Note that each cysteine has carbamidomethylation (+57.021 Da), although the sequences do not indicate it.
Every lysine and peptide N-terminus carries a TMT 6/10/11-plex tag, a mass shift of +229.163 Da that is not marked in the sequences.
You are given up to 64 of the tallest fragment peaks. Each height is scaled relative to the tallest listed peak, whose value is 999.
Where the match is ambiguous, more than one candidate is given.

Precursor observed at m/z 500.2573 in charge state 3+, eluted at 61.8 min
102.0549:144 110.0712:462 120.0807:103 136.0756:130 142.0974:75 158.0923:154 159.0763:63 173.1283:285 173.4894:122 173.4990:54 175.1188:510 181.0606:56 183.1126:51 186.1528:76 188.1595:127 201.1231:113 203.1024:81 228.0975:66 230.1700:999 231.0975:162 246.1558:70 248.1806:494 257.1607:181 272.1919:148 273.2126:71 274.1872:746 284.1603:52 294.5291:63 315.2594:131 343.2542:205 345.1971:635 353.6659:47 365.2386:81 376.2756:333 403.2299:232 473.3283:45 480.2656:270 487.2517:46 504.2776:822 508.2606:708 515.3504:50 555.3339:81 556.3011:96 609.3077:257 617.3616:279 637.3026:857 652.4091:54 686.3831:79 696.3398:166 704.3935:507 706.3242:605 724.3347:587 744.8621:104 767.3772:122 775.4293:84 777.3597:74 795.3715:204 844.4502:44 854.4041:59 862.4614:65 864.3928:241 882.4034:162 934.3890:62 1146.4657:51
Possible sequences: {"DYESASLTEVR": "confident, 99%"}
Modified residues: only the fixed ones
Molecular formula: C61[13C]4H104N15[15N]O24
Bonds covered: 10 of 10
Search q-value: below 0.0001
Taxon: Sus scrofa
Precursor neutral mass: 1497.750 Da
Order not shown by the fragments: none
Explained peaks: 102.0549 = imm E | 136.0756 = imm Y | 158.0923 = y1-NH3 | 159.0763 = internal SA | 173.1283 = internal SL-CO | 175.1188 = y1 | 183.1126 = internal SL-H2O | 201.1231 = internal SL | 203.1024 = internal TE-CO | 230.1700 = intact tag | 231.0975 = internal TE | 257.1607 = y2-NH3 | 274.1872 = y2 | 345.1971 = b1 | 403.2299 = y3 | 480.2656 = a2 | 487.2517 = y4-NH3 | 504.2776 = y4 | 508.2606 = b2 | 609.3077 = a3 | 617.3616 = y5 | 637.3026 = b3 | 686.3831 = y6-H2O | 696.3398 = a4 | 704.3935 = y6 | 706.3242 = b4-H2O | 724.3347 = b4 | 767.3772 = a5 | 775.4293 = y7 | 777.3597 = b5-H2O | 795.3715 = b5 | 844.4502 = y8-H2O | 854.4041 = a6 | 862.4614 = y8 | 864.3928 = b6-H2O | 882.4034 = b6

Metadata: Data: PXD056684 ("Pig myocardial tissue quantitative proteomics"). Source species: Sus scrofa domesticus. Enzymatic digestion was performed using trypsin. Which instrument and fragmentation? Orbitrap Fusion and HCD.